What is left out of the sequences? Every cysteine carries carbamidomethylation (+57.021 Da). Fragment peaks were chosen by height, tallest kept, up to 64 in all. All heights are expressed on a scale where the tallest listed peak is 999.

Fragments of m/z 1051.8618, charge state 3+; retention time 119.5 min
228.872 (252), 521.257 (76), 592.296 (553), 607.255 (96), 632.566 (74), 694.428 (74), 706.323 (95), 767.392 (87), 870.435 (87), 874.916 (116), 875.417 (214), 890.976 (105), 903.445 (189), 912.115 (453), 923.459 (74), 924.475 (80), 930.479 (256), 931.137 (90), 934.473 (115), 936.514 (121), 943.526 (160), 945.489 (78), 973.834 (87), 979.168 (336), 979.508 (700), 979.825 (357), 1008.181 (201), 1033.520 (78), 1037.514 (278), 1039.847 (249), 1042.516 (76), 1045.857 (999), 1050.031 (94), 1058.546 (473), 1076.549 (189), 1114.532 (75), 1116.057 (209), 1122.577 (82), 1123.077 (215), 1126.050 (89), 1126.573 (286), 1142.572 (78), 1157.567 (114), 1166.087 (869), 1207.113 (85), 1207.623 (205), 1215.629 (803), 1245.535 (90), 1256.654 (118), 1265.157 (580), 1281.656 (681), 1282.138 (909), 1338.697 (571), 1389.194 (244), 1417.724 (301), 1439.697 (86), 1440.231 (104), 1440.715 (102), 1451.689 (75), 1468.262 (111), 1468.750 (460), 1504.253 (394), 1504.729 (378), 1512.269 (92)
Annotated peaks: 521.26 is y5 | 592.30 is y6 | 607.26 is b6-H2O | 706.32 is b7-H2O | 903.45 is y9 | 945.49 is y27³⁺ | 979.17 is y28³⁺ | 979.51 is y28³⁺ isotope | 1008.18 is y29³⁺ | 1045.86 is precursor-H2O³⁺ | 1050.03 is y20-NH3²⁺ | 1058.55 is y20²⁺ | 1114.53 is y11-NH3 | 1122.58 is y21²⁺ | 1123.08 is y21²⁺ isotope | 1126.05 is b21²⁺ | 1157.57 is y22-NH3²⁺ | 1166.09 is y22²⁺ | 1207.11 is y23-NH3²⁺ | 1207.62 is y23-NH3²⁺ isotope | 1215.63 is y23²⁺ | 1256.65 is y24-NH3²⁺ | 1265.16 is y24²⁺ | 1281.66 is b24²⁺ | 1338.70 is y25²⁺ | 1389.19 is b27²⁺ | 1417.72 is y27²⁺ | 1439.70 is b28²⁺ | 1468.26 is y28²⁺ | 1504.25 is b29²⁺
Match: MSTGTFVVSQPLNYRGGARVEPVDASGTEK (probable)
Modifications: none | Species: Mus musculus | Order taken from the database: G4-T5, P11-E21, P22-D24, S26-G27

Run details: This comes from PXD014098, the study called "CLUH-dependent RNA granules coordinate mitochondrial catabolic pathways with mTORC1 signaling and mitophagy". Biological source: Mus musculus. The sample: material: primary hepatocytes; genotype: liver-specific Cluh knockout. Digest: trypsin. Instrument used: Q Exactive. Fragmentation used: HCD.